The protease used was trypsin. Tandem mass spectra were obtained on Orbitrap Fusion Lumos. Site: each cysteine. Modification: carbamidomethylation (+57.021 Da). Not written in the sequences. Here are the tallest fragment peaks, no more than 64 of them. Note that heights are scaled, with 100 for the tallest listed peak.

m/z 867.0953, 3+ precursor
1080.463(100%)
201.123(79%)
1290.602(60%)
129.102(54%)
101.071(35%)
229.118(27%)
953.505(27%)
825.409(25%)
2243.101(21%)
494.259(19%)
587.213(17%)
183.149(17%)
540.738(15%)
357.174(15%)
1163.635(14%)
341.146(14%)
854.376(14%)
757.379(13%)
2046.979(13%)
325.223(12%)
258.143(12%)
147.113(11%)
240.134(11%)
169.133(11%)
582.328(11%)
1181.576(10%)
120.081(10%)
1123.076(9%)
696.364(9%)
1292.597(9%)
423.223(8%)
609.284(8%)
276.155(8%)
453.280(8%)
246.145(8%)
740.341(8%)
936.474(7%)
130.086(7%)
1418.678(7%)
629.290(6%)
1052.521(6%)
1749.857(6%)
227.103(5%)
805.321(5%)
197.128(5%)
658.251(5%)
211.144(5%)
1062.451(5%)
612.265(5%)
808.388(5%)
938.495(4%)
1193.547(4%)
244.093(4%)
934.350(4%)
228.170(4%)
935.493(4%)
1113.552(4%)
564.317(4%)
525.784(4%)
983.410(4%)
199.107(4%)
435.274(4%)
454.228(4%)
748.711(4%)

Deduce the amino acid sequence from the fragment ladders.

The neutral mass of the precursor (m/z 867.0953, 3+) is 2598.264 Da.

The y ladder begins at 19.018 (water plus a proton) and is read from the C-terminus:
y1 147.113: +128.095 = K
y2 276.155: +129.042 = E
y3 423.223: +147.068 = F
y4 494.259: +71.036 = A
y5 609.284: +115.025 = D
y7 854.376: +245.092 = a gap, perhaps M + N
y8 983.410: +129.034 = E
y9 1080.463: +97.053 = P
y10 1193.547: +113.084 = L/I
y11 1290.602: +97.055 = P
y12 1418.678: +128.076 = K
y(n) 2046.979: +628.301 = a gap (residues unknown)
y(n) 2243.101: +196.122 = a gap, perhaps P + V
Remaining mass between the last y ion and MH+: 356.17 = a gap (residues unknown)

b ladder as read from the N-terminus, with a proton (1.007) as the base:
b2 229.118: +228.111 = a gap, perhaps D + L/I, or E + V, or M + P
b3 357.174: +128.056 = Q
b4 454.228: +97.054 = P
b(n) 938.495: +484.267 = a gap (residues unknown)
b(n) 1052.521: +114.026 = N
b(n) 1181.576: +129.055 = E

Joining the ladders at b 454.228 and y 2046.979: 99.07 = V
Joining the ladders at b 938.495 and y 2046.979: 385.20 = a gap (residues unknown)

That gives (228.111 Da)QPV(385.20 Da)NEKPLPE(245.092 Da)DAFEK; these steps do not settle the rest. Mass does not tell L from I, so L stands for either.

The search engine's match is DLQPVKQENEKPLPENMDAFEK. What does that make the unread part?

228.111: DL, 228.111 by calculation
385.20: KQE, 385.196 by calculation
245.092: NM, 245.083 by calculation
Calculated mass 2598.264 Da; observed 2598.264 Da.

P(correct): 0.99
Peak assignments: 1080.46 (y9) | 201.12 (a2) | 1290.60 (y11) | 129.10 (y1-H2O) | 101.07 (imm Q) | 229.12 (b2) | 2243.10 (y19) | 494.26 (y4) | 587.21 (int(PENMD)) | 183.15 (int(PL-CO)) | 540.74 (y9++) | 357.17 (b3) | 341.15 (int(PEN)) | 854.38 (y7) | 2046.98 (y17) | 325.22 (int(PVK)) | 258.14 (y2-H2O) | 147.11 (y1) | 169.13 (int(PV-CO)) | 1181.58 (b10) | 120.08 (imm F) | 696.36 (int(PVKQEN)) | 423.22 (y3) | 609.28 (y5) | 276.16 (y2) | 453.28 (int(QPVK)) | 130.09 (y1-NH3) | 1418.68 (y12) | 1052.52 (b9) | 227.10 (int(PE)) | 197.13 (int(PV)) | 658.25 (int(PENMDA)) | 211.14 (int(PL)) | 1062.45 (y9-H2O) | 938.50 (b8) | 1193.55 (y10) | 244.09 (int(EN)) | 228.17 (int(VK)) | 1113.55 (y19-NH3++) | 983.41 (y8) | 199.11 (int(PE-CO)) | 454.23 (b4)